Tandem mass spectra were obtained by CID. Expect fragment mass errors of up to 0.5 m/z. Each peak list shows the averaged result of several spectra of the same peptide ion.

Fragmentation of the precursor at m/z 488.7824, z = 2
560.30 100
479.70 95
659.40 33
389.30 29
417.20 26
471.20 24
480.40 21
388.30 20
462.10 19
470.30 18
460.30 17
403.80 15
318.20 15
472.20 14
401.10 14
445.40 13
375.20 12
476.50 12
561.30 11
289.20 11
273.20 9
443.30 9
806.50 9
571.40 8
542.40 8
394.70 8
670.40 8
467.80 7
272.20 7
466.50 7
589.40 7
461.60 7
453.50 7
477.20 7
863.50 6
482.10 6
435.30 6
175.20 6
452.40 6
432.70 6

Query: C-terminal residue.
R = arginine.

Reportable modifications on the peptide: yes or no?
No modifications to list.

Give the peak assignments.
y1 +R = 175.20 | y2 +N = 289.20 | y3 +V = 388.30 | y5 +AT = 560.30 | y6 +V = 659.40 | y7 +F = 806.50 | y7^2 = 403.80 | y8 +G = 863.50 | b3 +LGF = 318.20 | b4 +V = 417.20 | b6 +AT = 589.40 | y2-NH3 = 272.20 | y5-H2O = 542.40 | y7-H2O^2 = 394.70 | b5-H2O = 470.30 | b6-H2O = 571.40 | b7-H2O = 670.40 | a4 = 389.30 | a5 = 460.30 | precursor-H2O^2 = 479.70 | y5 isotope = 561.30

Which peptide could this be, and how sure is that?
LGFVATVNR (0.99)

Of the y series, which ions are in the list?
y1, y2, y3, y5, y6, y7 and y8.

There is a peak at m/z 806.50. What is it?
m/z 806.50 = y7; the last 7 residues (FVATVNR), charge 1+.